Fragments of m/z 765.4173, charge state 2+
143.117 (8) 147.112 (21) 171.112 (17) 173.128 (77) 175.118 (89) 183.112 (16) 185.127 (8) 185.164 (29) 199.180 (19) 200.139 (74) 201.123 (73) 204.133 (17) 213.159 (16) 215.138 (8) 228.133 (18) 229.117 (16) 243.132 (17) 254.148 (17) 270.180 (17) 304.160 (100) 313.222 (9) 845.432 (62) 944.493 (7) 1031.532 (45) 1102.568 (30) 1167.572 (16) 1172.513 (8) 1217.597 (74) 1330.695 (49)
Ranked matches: {"AKIDASVAELVEER": "90%"}
Mods: none | Molecular formula: C65H112N18O24 | Calculated mass: 1528.8097 Da | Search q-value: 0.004
Labelled peaks: int(VA-CO) (143.117) | int(VA) (171.112) | y1 (175.118) | b2-NH3 (183.112) | int(LV-CO) (185.164) | b2 (200.139) | int(ID-CO) (201.123) | int(LV) (213.159) | int(EL-CO) (215.138) | int(ID) (229.117) | int(EL) (243.132) | y2 (304.160) | b3 (313.222) | y7 (845.432) | y8 (944.493) | y9 (1031.532) | y10 (1102.568) | y11 (1217.597)

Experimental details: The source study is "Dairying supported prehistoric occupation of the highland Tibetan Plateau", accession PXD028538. Paleoproteomic study of ancient dental calculus from 40 individuals at archaeological sites across the interior Tibetan Plateau, spanning the late Neolithic to the Imperial period, to trace the onset of dairy consumption. Individuals were grouped by whether they came from arable or non-arable (high-altitude steppe) regions. Extraction blanks and ancient sheep bone positive controls were processed with each of five extraction batches. Sample conditions: extract: SP3 protein extraction, tryptic peptides. Proteins were proteolysed with trypsin. The data come from Q Exactive.